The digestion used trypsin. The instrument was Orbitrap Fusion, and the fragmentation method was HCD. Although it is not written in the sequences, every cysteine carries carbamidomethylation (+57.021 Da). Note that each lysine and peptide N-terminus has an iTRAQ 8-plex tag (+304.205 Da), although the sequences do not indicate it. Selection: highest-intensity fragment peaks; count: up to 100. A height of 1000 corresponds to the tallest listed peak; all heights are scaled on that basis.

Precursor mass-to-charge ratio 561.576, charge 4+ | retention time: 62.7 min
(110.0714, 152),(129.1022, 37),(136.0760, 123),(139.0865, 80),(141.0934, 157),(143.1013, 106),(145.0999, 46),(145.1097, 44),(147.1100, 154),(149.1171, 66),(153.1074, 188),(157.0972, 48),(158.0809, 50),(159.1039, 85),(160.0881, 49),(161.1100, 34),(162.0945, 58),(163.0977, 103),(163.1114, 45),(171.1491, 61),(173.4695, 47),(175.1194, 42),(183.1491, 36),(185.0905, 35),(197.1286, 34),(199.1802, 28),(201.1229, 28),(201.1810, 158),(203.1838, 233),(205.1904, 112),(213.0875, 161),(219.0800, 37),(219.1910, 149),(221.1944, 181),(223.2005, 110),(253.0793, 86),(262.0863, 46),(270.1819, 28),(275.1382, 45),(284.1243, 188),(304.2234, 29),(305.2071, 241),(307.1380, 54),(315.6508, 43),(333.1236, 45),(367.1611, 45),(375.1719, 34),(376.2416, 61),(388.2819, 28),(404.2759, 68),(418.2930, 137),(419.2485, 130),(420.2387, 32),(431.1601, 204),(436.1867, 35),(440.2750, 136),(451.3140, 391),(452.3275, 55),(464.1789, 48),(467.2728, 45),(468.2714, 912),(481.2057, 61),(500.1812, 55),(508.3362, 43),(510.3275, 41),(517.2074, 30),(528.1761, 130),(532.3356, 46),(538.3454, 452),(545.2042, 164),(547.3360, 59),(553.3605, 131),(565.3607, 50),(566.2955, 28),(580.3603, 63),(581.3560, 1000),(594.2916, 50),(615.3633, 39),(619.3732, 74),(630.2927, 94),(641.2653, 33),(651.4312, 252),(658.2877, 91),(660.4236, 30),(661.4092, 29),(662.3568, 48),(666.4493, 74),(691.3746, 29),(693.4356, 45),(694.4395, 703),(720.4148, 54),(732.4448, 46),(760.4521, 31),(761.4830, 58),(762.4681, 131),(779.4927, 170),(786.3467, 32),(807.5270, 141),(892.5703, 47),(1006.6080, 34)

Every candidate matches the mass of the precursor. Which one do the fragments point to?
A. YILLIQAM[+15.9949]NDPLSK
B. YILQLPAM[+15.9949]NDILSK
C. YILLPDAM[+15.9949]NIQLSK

C, i.e. YILLPDAM[+15.9949]NIQLSK. Matches among the b and y ions: 8 for A, 7 for B and 10 for C.

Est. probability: 99%
Peak assignments: 451.3140 (y(1)) | 538.3454 (y(2)) | 651.4312 (y(3)) | 779.4927 (y(4)) | 892.5703 (y(5)) | 1006.6080 (y(6)) | 468.2714 (b(1)) | 581.3560 (b(2)) | 694.4395 (b(3)) | 807.5270 (b(4)) | 761.4830 (y(4)-H2O) | 762.4681 (y(4)-NH3) | 440.2750 (a(1)) | 553.3605 (a(2)) | 666.4493 (a(3)) | 185.0905 (int(PD-CO)) | 201.1229 (int(LS)) | 213.0875 (int(PD)) | 219.0800 (int(AM[+15.9949])) | 284.1243 (int(PDA)) | 136.0760 (Imm-Y)